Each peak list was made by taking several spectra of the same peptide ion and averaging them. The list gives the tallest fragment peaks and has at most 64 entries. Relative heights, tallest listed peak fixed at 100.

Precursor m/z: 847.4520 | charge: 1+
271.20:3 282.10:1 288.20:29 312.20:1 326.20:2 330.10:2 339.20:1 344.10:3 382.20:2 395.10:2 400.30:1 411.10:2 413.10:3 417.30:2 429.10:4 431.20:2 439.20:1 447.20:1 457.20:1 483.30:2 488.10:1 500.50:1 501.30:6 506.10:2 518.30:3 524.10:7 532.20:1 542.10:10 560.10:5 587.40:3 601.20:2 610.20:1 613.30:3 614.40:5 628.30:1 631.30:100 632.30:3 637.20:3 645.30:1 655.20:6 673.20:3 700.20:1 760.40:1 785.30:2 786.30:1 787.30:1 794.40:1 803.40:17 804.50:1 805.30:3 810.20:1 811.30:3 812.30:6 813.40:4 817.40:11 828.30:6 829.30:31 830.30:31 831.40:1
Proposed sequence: SEITELR (confidence 0.99)
PTMs: none
Molecular formula: C35H62N10O14
Explained intensity: 57%
Bonds covered: 2 of 6
Stretches of unproven order: S1-E2, I3-E5, L6-R7
Fragment matches:
- 288.20: y2
- 542.10: b5-H2O
- 631.30: y5
- 632.30: y5 13C
- 829.30: p-H2O
- 830.30: p-NH3

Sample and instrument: Species: Rattus norvegicus. These are CID spectra. MS2 resolution: low (0.5 m/z tolerance).